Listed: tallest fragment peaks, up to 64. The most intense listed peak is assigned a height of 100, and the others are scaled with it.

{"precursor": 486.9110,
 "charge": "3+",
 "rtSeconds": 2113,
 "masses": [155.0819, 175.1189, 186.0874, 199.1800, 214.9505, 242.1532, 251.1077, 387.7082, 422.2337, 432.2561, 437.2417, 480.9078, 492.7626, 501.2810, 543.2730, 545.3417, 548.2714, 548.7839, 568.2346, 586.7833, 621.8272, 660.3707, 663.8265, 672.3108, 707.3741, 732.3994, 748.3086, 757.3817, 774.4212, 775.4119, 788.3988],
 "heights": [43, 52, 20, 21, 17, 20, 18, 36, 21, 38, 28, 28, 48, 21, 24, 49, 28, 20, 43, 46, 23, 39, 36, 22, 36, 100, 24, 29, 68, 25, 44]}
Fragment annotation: 175.1189 (y1 +R), 432.2561 (y3 +KE), 545.3417 (y4 +L), 660.3707 (y5 +D), 774.4212 (y6 +N), 387.7082 (y6^2), 437.2417 (y7^2 +V), 501.2810 (y8^2 +Q), 757.3817 (y6-17), 492.7626 (y8-17^2), 568.2346 (b5-18), 480.9078 (precursor-18^3)
Possible sequences: {"QAEEQVNDLKER": 0.99}
Modifications: none; Molecular formula: C59H99N19O24; Error: +0.1 ppm; Cleavages seen: 7 of 11; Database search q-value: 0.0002; From protein: Nucleoprotein TPR (Tpr, F6ZDS4); Residues: 1017-1028; Protein's organism: Mus musculus; Order taken from the database: Q1-E4, K10-E11

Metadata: The sample derives from Mus musculus. Digestion of the proteins employed trypsin. Spectra were acquired by HCD fragmentation; the instrument was Orbitrap Exploris 480.